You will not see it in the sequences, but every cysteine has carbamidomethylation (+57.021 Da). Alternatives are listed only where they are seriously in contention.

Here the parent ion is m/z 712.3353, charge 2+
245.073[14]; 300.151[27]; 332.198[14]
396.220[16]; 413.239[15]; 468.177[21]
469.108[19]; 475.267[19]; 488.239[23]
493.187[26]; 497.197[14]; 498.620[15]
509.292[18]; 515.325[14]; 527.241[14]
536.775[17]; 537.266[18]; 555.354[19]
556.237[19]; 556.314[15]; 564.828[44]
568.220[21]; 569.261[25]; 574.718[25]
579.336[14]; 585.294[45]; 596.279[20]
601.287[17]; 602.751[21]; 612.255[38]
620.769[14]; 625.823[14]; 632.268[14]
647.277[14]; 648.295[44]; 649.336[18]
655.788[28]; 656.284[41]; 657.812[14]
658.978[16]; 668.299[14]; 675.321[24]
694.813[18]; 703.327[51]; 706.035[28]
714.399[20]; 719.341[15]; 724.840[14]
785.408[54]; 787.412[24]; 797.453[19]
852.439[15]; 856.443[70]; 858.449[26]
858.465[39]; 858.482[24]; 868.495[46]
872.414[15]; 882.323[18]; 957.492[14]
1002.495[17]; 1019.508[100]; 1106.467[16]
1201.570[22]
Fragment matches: 568.220 is y5, 585.294 is b5, 785.408 is b7 +SL, 856.443 is b8 +A, 957.492 is b9 +T, 1201.570 is b11 +DE, 601.287 is b11++, 703.327 is parent-H2O++, 300.151 is int DAI, 493.187 is int TDEF
Candidates:
* REDAISLATDEFG, probability 99%
Modified residues: none
Theoretical neutral mass: 1422.6627 Da
Matched intensity: 22%
Cleavages seen: 5 of 12
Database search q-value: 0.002
Protein: Major tail protein (19, Q9B0A2)
Organism: Mycobacterium phage
Neutral mass: 1422.656 Da
Order not shown by the fragments: R1-I5, S6-L7, D10-E11, F12-G13

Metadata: Species sampled: Mycobacterium phage Bxb1. Recorded for this sample: material: purified phage particles; extract: SDS lysate, S-trap tryptic digest. Proteins were cut into peptides with trypsin. What were the spectra measured on? timsTOF Pro 2.